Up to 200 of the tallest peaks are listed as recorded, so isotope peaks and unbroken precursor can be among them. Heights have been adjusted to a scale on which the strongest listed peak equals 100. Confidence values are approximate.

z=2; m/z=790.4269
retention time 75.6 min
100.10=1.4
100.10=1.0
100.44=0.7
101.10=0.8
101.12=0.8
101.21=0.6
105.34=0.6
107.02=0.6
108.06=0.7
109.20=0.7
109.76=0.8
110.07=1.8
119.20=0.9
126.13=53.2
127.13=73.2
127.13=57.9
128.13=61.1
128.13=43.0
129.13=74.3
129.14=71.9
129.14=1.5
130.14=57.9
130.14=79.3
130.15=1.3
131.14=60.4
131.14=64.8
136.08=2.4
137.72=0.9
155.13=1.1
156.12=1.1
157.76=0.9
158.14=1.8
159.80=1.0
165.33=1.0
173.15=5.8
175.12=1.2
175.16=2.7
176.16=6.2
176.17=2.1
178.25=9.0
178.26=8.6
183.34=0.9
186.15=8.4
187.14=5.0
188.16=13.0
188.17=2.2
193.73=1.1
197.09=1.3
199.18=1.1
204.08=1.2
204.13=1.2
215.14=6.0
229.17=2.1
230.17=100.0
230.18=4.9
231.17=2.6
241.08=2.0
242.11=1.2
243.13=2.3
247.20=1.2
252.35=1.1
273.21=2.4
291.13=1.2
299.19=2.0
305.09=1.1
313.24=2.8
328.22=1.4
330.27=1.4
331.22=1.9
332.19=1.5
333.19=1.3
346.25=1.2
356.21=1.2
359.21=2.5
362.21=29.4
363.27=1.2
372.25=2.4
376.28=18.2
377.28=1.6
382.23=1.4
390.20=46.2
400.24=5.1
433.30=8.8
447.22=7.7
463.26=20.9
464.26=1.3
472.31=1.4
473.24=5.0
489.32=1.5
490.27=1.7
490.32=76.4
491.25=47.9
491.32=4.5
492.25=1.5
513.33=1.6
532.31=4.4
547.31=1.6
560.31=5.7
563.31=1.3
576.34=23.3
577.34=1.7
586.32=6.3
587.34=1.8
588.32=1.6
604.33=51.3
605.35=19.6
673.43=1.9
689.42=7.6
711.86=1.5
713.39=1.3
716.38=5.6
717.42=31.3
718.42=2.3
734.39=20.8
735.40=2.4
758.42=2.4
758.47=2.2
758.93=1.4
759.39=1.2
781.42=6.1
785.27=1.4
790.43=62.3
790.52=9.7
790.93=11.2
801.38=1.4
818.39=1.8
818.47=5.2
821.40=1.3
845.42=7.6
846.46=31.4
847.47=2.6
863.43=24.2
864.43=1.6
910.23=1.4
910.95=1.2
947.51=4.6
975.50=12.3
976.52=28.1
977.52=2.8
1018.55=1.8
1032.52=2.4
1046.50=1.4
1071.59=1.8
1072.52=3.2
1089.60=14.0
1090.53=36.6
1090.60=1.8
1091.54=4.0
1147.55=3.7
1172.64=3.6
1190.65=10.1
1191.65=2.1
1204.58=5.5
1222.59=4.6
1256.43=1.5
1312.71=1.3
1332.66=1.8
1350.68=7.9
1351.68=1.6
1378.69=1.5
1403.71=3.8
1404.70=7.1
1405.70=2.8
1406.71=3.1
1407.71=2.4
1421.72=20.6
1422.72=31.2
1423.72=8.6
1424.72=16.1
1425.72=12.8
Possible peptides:
  (tmt)-C(cam)TLLEEDGGK(tmt) [99%]
Modified residues: a TMT 6/10/11-plex tag on the N-terminus, carbamidomethylation on C1 and a TMT 6/10/11-plex tag on K10
Chemical formula: C61[13C]8H116N14[15N]2O23S
Matched intensity: 83%
Bonds covered: 9 of 9
Protein match: lipoate--protein ligase (Dhaf_2894, B8FYJ4)
Taxon: Desulfitobacterium hafniense
Order taken from the database: none
Peak labels:
126.13: tag reporter
127.13: tag reporter
127.13: tag reporter
128.13: tag reporter
128.13: tag reporter
129.13: tag reporter
129.14: tag reporter
129.14: tag reporter
130.14: tag reporter
130.14: tag reporter
130.15: tag reporter
131.14: tag reporter
131.14: tag reporter
187.14: int TL-CO
215.14: int TL
230.17: tag ion
231.17: tag ion isotope
243.13: int LE
328.22: int TLL
362.21: a1
376.28: y1
377.28: y1 isotope
390.20: b1
433.30: y2
463.26: a2
464.26: a2 isotope
472.31: y3-H2O
473.24: b2-H2O
490.32: y3
491.25: b2
491.32: y3 isotope
492.25: b2 isotope
576.34: a3
577.34: a3 isotope
586.32: b3-H2O
587.34: y4-H2O
588.32: y4-NH3
604.33: b3
605.35: y4
689.42: a4
716.38: y5-H2O
717.42: b4
718.42: b4 isotope
734.39: y5
735.40: y5 isotope
781.42: precursor-H2O^2+
790.43: precursor^2+
790.93: precursor^2+ isotope
818.47: a5
845.42: y6-H2O
846.46: b5
847.47: b5 isotope
863.43: y6
864.43: y6 isotope
947.51: a6
975.50: b6
976.52: y7
977.52: y7 isotope
1071.59: y8-H2O
1072.52: b7-H2O
1089.60: y8
1090.53: b7
1090.60: y8 isotope
1091.54: b7 isotope
1147.55: b8
1172.64: y9-H2O
1190.65: y9
1191.65: y9 isotope
1204.58: b9

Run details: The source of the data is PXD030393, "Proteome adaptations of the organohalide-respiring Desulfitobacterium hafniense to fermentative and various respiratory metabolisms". Biological source: Desulfitobacterium hafniense DCB-2. Proteins were digested with trypsin. The spectra come from Orbitrap Fusion Lumos, and fragmentation was by HCD.